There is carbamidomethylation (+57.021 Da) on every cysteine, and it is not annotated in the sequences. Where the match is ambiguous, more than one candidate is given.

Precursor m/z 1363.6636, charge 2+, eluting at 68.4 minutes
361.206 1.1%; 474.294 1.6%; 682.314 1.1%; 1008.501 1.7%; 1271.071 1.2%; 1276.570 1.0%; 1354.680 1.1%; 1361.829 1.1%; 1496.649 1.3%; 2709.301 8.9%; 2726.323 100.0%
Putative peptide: QDGNNSAVTGGIGSEHLTDIANTIDVK
Probability correct: 0.60
Next best: other (0.40)
Observed mass: 2725.313 Da
Peak assignments: {"y3": 361.21, "y4": 474.29, "parent-H2O++": 1354.68, "parent": 2726.32}

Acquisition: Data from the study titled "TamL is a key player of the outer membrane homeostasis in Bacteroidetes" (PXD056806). This sample is of Flavobacterium johnsoniae origin. Experimental condition: medium: CYE medium. The peptides come from proteins digested with trypsin. Data were collected on timsTOF Pro.